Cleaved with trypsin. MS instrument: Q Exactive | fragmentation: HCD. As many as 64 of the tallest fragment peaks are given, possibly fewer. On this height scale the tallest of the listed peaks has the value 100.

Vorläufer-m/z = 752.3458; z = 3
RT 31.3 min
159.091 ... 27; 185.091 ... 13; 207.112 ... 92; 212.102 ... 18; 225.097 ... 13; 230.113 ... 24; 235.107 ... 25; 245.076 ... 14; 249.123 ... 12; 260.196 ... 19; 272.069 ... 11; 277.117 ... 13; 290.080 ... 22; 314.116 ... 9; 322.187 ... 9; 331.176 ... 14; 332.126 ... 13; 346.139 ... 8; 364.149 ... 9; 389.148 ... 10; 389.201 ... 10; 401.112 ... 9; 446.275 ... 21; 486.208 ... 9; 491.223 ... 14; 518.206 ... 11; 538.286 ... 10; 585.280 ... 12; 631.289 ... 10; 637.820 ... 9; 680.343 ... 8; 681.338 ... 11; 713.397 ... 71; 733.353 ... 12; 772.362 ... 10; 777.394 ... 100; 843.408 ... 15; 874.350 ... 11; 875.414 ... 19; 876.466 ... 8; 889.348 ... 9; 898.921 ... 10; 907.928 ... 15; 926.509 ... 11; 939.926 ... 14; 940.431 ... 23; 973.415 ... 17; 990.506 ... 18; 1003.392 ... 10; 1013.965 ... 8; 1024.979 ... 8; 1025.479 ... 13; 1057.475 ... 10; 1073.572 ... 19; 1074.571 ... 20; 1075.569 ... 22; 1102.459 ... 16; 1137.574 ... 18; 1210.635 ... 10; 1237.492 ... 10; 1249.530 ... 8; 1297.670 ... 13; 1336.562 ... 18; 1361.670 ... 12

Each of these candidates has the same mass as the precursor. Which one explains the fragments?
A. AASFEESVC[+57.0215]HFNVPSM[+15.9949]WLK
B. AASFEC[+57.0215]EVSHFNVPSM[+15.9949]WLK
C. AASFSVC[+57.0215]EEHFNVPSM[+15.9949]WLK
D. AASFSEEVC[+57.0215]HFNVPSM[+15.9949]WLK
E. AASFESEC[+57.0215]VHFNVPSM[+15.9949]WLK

Pick B, AASFEC[+57.0215]EVSHFNVPSM[+15.9949]WLK.

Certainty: secure
Interpreted peaks:
159.091 → imm(W)
212.102 → b3-H2O
230.113 → b3
260.196 → y2
314.116 → internal PSM[+15.9949]-H2O
332.126 → internal PSM[+15.9949]
346.139 → internal SFE-H2O
364.149 → internal SFE
389.148 → internal C[+57.0215]EV
389.201 → y6^2+
446.275 → y3
486.208 → internal SHFN
518.206 → internal PSM[+15.9949]W
631.289 → internal PSM[+15.9949]WL
637.820 → y10^2+
680.343 → y5
681.338 → y11^2+
713.397 → y6-CH4SO
777.394 → y6
843.408 → y14-CH4SO^2+
875.414 → y14^2+
876.466 → y7
907.928 → y15-CH4SO^2+
926.509 → y8-CH4SO
939.926 → y15^2+
940.431 → y15^2+ iso1
990.506 → y8
1073.572 → y9-CH4SO
1074.571 → y9-CH4SO iso1
1075.569 → y9-CH4SO iso2
1137.574 → y9
1210.635 → y10-CH4SO
1297.670 → y11-CH4SO
1361.670 → y11